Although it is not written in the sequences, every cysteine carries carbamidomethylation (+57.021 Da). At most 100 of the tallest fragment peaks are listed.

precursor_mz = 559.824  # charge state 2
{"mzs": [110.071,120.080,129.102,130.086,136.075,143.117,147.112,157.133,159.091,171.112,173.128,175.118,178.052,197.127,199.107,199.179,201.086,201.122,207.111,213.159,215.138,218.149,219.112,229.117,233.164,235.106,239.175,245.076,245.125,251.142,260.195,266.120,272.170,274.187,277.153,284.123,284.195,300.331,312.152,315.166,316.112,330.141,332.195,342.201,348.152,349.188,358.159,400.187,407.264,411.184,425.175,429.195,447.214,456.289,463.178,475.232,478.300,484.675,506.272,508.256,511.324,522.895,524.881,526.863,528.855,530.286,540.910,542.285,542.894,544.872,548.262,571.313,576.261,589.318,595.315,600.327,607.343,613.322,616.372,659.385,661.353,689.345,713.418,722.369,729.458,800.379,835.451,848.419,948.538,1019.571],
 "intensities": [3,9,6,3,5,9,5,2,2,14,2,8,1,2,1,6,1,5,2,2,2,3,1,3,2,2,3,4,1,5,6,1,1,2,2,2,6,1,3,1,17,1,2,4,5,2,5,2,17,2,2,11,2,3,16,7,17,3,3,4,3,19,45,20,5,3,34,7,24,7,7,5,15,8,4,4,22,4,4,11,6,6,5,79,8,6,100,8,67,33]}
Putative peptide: VALLDEAFLK (prob. 99%)
Matched intensity: 56%
Bond coverage: 9 of 9
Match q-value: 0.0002
Source protein: Protein kinase domain-containing protein (PPAR00522_LOCUS5704, A0A7S0UQW8)
Location: 177-186
Precursor neutral mass: 1117.633 Da
Residues whose order the peaks leave open: none
Ion assignments: 147.112 (y1), 260.195 (y2), 407.264 (y3), 478.300 (y4), 607.343 (y5), 722.369 (y6), 835.451 (y7), 948.538 (y8), 1019.571 (y9), 171.112 (b2), 284.195 (b3), 129.102 (y1-H2O), 130.086 (y1-NH3), 143.117 (a2), 201.086 (internal EA), 201.122 (internal LD-CO), 219.112 (internal AF), 229.117 (internal LD), 245.076 (internal DE), 316.112 (internal DEA), 330.141 (internal EAF-H2O), 332.195 (internal AFL), 342.201 (internal LLD), 348.152 (internal EAF), 358.159 (internal LDE), 429.195 (internal LDEA), 463.178 (internal DEAF), 120.080 (imm(F))

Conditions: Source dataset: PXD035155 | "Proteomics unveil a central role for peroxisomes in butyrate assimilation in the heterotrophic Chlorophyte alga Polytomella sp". Species of origin: Polytomella sp. SAG 198.80. The study asks which metabolic pathways let the non-photosynthetic green alga Polytomella sp. assimilate butyrate, a volatile fatty acid found in dark fermentation effluents. Cells were grown on acetate or butyrate at 1 gC/L, sampled in exponential phase and compared by label-free quantitative proteomics, with three biological replicates per carbon source. Proteolysis was carried out with trypsin. Recorded on Q Exactive HF.